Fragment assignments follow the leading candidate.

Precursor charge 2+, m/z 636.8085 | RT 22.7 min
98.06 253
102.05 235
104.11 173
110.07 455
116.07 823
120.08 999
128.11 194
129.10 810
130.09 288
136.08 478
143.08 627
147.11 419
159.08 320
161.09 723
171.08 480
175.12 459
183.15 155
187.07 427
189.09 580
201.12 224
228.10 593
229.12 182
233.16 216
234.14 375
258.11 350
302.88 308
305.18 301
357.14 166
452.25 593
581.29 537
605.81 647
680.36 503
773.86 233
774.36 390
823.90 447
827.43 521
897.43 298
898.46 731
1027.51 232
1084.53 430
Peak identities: {"147.11": "y1", "234.14": "y2", "305.18": "y3", "452.25": "y4", "581.29": "y5", "680.36": "y6", "827.43": "y7", "898.46": "y8", "1027.51": "y9", "1084.53": "y10", "189.09": "b2", "129.10": "y1-H2O", "130.09": "y1-NH3", "171.08": "b2-H2O", "228.10": "b3-H2O", "357.14": "b4-H2O", "161.09": "a2", "159.08": "internal TG", "187.07": "internal GE", "201.12": "internal VQ[Deamidated]-CO", "229.12": "internal VQ[Deamidated]", "258.11": "internal GEA", "102.05": "imm. E", "120.08": "imm. F"}
Candidate: STGEAFVQ[Deamidated]FASK 99%
Mods: deamidation on Q8 | Error: -0.7 ppm | Explained intensity: 64% | Cleavages seen: 10 of 11 | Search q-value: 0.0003 | From protein: Heterogeneous nuclear ribonucleoprotein H3 (Hnrnph3, D3Z3N4) | Protein positions: 56-67

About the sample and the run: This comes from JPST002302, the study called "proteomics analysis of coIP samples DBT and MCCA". The biological source of the sample is Mus musculus. Conditions of this sample: genotype: wild type; treatment: anti-MCCA antibody pull-down. Digestion was done with trypsin. Setup: Q Exactive, HCD.